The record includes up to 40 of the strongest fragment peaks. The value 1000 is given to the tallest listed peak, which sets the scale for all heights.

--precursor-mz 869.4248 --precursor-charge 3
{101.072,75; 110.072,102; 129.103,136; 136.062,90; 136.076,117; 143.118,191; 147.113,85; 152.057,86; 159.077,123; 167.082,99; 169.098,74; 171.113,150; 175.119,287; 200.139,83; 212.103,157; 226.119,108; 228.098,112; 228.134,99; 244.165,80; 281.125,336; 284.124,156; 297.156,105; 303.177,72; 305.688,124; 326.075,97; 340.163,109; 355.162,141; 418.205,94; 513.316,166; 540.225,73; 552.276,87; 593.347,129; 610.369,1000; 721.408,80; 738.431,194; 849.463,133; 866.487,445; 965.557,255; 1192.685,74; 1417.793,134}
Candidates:
- TGS[+79.9663]PNLGPTHM[+15.9949]PQNLVQQPPIQR | 95%
Mods: phosphorylation on S3 and oxidation on M11 | Formula: C108H177N34O37PS | Error: +2.1 ppm | Intensity explained: 73% | Precursor neutral mass: 2605.253 Da
What each peak is: y5 610.369, y7 866.487, y1 175.119, y8 965.557, y6 738.431, LG-28 internal 143.118, y4 513.316, PN internal 212.103, LG internal 171.113, y12 1417.793, y7-17 849.463, y5-17 593.347, y5^2 305.688, b2 159.077, b3-98 228.098, PQN internal 340.163, PQ internal 226.119, H immonium 110.072, NL internal 228.134, b3 326.075, b6-98 552.276, NL-28 internal 200.139, y6-17 721.408, Q immonium 101.072, y10 1192.685, y2 303.177

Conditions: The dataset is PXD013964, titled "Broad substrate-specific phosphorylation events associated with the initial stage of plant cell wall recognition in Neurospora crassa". Sampled organism(s): Neurospora crassa. Sample details: strain: FGSC 2489; genotype: wild type; medium: Vogel's salts, pre-grown on 2% sucrose; treatment: D-xylose; dose: 2 mM; time: 2 minute; extract: IMAC phosphopeptide enrichment. Which instrument? Q Exactive.